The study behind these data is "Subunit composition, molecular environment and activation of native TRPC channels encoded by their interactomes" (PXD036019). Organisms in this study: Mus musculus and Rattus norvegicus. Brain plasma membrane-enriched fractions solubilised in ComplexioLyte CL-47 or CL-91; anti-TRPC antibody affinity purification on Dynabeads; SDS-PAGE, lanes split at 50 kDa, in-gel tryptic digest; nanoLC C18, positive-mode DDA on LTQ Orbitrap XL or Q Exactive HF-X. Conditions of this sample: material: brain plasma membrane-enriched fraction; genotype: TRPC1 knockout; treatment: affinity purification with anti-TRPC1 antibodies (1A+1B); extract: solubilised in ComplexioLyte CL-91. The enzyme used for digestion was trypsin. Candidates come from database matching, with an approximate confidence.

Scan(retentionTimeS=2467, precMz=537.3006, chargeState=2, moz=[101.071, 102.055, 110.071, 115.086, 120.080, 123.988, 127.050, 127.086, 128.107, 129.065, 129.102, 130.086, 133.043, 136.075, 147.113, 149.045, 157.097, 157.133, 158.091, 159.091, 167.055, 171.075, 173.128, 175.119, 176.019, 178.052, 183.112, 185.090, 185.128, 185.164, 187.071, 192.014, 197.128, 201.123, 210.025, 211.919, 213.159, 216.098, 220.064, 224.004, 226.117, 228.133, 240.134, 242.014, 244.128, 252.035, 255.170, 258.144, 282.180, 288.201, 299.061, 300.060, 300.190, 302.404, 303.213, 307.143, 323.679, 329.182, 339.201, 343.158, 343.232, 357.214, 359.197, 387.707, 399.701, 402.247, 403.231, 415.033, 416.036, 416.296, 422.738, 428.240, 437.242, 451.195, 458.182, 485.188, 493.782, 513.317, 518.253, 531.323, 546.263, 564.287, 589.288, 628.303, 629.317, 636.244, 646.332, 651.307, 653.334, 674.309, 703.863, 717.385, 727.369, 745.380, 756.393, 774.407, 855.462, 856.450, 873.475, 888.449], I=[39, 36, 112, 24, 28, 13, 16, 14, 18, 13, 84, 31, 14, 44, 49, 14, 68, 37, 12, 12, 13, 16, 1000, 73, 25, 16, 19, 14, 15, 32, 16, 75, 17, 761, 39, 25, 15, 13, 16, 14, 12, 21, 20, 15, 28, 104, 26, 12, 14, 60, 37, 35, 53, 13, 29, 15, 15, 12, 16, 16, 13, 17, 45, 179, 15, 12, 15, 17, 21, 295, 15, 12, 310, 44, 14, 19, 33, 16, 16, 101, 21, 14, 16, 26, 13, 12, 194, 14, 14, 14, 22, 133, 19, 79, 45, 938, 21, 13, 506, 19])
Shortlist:
- SLVGADDLRK (near certain)
Chemical formula: C45H80N14O16 | Monoisotopic mass: 1072.5877 Da | Mass error: -1.0 ppm | Matched intensity: 73% | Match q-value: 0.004 | Measured neutral mass: 1072.587 Da | Residues whose order the peaks leave open: none
Peak annotations: y1 +K 147.113 | y2 +R 303.213 | y3 +L 416.296 | y4 +D 531.323 | y5++ +D 323.679 | y6 +A 717.385 | y6++ 359.197 | y7 +G 774.407 | y7++ 387.707 | y8 +V 873.475 | y8++ 437.242 | y9++ +L 493.782 | b2 +SL 201.123 | b3 +V 300.190 | b4 +G 357.214 | y1-H2O 129.102 | y1-NH3 130.086 | y4-H2O 513.317 | y5-NH3 629.317 | y7-H2O 756.393 | y8-H2O 855.462 | y8-NH3 856.450 | b2-H2O 183.112 | b3-H2O 282.180 | b4-H2O 339.201 | a2 173.128 | internal GA-CO 101.071 | internal GA 129.065 | internal VG 157.097 | internal LV-CO 185.164 | internal AD 187.071 | internal LV 213.159 | internal VGA 228.133 | internal VGAD 343.158